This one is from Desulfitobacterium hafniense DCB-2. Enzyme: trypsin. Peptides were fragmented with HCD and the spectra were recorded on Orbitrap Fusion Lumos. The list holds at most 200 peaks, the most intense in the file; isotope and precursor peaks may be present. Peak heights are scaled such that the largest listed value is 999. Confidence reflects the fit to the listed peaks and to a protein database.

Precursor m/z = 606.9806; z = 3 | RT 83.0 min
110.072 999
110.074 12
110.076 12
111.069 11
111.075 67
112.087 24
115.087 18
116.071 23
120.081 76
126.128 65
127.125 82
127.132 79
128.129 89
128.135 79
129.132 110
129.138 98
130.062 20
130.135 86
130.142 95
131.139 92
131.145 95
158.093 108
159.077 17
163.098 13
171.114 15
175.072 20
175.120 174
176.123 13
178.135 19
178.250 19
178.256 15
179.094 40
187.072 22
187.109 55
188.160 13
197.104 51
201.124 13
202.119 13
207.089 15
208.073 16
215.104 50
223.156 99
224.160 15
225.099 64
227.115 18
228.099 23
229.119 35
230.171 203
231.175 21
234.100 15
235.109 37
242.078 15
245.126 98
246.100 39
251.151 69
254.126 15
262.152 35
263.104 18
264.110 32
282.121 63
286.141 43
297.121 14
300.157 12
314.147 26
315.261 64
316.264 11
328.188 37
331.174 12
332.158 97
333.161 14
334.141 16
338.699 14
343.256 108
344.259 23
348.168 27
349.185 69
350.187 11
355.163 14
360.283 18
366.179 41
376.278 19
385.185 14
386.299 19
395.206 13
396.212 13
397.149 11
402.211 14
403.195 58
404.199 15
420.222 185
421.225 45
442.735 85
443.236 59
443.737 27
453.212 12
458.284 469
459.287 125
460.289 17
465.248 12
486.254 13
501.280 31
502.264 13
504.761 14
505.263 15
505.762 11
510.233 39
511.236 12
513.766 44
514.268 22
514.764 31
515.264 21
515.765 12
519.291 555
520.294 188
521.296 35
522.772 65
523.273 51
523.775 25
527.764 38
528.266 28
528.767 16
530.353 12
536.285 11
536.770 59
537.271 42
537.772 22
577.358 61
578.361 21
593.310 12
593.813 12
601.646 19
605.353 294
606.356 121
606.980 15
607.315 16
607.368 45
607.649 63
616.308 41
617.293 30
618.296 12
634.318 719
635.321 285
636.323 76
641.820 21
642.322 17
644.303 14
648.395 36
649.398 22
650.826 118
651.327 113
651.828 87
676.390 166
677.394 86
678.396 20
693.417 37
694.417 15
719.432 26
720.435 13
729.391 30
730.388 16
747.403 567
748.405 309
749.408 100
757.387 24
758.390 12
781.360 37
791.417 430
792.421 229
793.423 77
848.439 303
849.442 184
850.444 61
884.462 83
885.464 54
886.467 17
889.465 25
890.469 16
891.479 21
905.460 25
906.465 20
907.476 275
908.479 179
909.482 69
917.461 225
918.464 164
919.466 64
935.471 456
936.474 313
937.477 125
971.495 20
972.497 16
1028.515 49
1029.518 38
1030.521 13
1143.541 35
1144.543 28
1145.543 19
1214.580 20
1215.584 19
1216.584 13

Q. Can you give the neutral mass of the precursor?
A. The calculation (m/z − 1.00728) × 3 returns 1817.920 Da.

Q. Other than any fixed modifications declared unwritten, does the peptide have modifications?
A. Yes, it is modified: a TMT 6/10/11-plex tag on the N-terminus.

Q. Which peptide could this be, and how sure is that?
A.
1. (tmt)-LDFADGSHLDVASSR | 0.99

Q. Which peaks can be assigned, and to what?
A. y1 175.120; y2 262.152; y3 349.185; y4 420.222; y5 519.291; y6 634.318; y7 747.403; y8 884.462; y8²⁺ 442.735; y9 971.495; y9²⁺ 486.254; y10 1028.515; y11 1143.541; y12 1214.580; b1 343.256; b2 458.284; b3 605.353; b4 676.390; b5 791.417; b6 848.439; b7 935.471; b8²⁺ 536.770; b9²⁺ 593.310; b10²⁺ 650.826; y1-NH3 158.093; y2-NH3 245.126; y3-H2O 331.174; y3-NH3 332.158; y4-H2O 402.211; y4-NH3 403.195; y5-H2O 501.280; y5-NH3 502.264; y6-H2O 616.308; y6-NH3 617.293; y7-H2O 729.391; b7-H2O 917.461; b8-H2O²⁺ 527.764; b10-H2O²⁺ 641.820; a1 315.261; a3 577.358; a4 648.395; a7 907.476; prec³⁺ 606.980; int(AS) 159.077; int(VA) 171.114; int(SS) 175.072; int(AD) 187.072; int(DV-CO) 187.109; int(SH-CO) 197.104; int(LD-CO) 201.124; int(SH-H2O) 207.089; int(DV) 215.104; int(HL-CO) 223.156; int(SH) 225.099; int(LD) 229.119; int(DF-CO) 235.109; int(HL) 251.151; int(DF) 263.104; int(GSH-H2O) 264.110; int(GSH) 282.121; int(DVA) 286.141; int(LDV) 328.188; int(DFA) 334.141; int(HLD) 366.179; int(GSHL) 395.206; int(DGSH) 397.149; int(SHLD) 453.212; int(HLDV) 465.248; Imm-H 110.072; Imm-R-NH3 112.087; Imm-F 120.081; cleaved tag 230.171; reporter ion 126.128; reporter ion 127.125; reporter ion 127.132; reporter ion 128.129; reporter ion 128.135; reporter ion 129.132; reporter ion 129.138; reporter ion 130.135; reporter ion 130.142; reporter ion 131.139; reporter ion 131.145; y1 13C 176.123; int(HL-CO) 13C 224.160; cleaved tag 13C 231.175; a1 13C 316.264; y3-NH3 13C 333.161; b1 13C 344.259; y3 13C 350.187; y4-NH3 13C 404.199; y4 13C 421.225; y8²⁺ 13C 443.236; y8²⁺ 13C2 443.737; b2 13C 459.287; b2 13C2 460.289; y5 13C 520.294; y5 13C2 521.296; b8-H2O²⁺ 13C 528.266; b8-H2O²⁺ 13C2 528.767; b8²⁺ 13C 537.271; b8²⁺ 13C2 537.772; a3 13C 578.361; b9²⁺ 13C 593.813; b3 13C 606.356; prec³⁺ 13C 607.315; y6-NH3 13C 618.296; y6 13C 635.321; y6 13C2 636.323; b10-H2O²⁺ 13C 642.322; a4 13C 649.398; b10²⁺ 13C 651.327; b10²⁺ 13C2 651.828; b4 13C 677.394; b4 13C2 678.396; y7-H2O 13C 730.388; y7 13C 748.405; y7 13C2 749.408; b5 13C 792.421; b5 13C2 793.423; b6 13C 849.442; b6 13C2 850.444; y8 13C 885.464; y8 13C2 886.467; a7 13C 908.479; a7 13C2 909.482; b7-H2O 13C 918.464; b7-H2O 13C2 919.466; b7 13C 936.474; b7 13C2 937.477; y9 13C 972.497; y10 13C 1029.518; y10 13C2 1030.521; y11 13C 1144.543; y11 13C2 1145.543; y12 13C 1215.584; y12 13C2 1216.584